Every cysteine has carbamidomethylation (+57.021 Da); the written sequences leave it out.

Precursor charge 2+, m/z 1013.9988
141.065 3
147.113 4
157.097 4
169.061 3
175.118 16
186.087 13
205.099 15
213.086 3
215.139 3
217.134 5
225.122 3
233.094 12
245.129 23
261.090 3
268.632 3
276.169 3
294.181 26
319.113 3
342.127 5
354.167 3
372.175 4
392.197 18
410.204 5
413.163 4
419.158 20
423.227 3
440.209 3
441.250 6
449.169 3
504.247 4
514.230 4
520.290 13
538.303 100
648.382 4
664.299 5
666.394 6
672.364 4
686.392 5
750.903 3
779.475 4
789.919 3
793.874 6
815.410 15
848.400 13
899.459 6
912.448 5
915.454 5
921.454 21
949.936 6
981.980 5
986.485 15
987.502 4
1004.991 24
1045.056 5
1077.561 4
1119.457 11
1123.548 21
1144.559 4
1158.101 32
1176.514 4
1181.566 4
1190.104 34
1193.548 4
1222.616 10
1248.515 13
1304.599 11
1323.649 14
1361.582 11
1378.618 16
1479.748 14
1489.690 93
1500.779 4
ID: ANPDEASYRDELKPFFK - 99%
Chemical formula: C92H135N23O29 | Calculated monoisotopic mass: 2025.9796 Da | Intensity explained: 55% | Cleavages seen: 10 of 16 | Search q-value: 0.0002 | Protein match: Uncharacterized protein (MXAN_4157, Q1D4U1) | Residues: 79-95 | Organism: Myxococcus xanthus | Precursor neutral mass: 2025.983 Da | Stretches of unproven order: A1-N2, P3-D4, A6-D10
Ions assigned: 538.30 = y4, 1489.69 = b13, 294.18 = y2, 1004.99 = prec-H2O++, 245.13 = int(PF), 921.45 = y15++, 392.20 = int(PFF), 815.41 = y13++, 1248.52 = b11, 520.29 = y4-H2O, 186.09 = b2, 1119.46 = b10, 1361.58 = b12, 441.25 = y3, 793.87 = b14++, 666.39 = y5, 342.13 = int(PDE), 912.45 = y15-H2O++, 217.13 = int(PF-CO), 147.11 = y1, 1500.78 = y12, 779.48 = y6, 413.16 = int(PDEA), 750.90 = y12++, 169.06 = b2-NH3, 276.17 = y2-H2O, 213.09 = int(PD)

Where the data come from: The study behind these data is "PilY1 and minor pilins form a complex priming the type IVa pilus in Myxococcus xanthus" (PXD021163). This sample is of Myxococcus xanthus DK 1622 origin. Conditions of this sample: strain: DK1622 derivative. Protein cleavage by trypsin. Instrument: Q Exactive.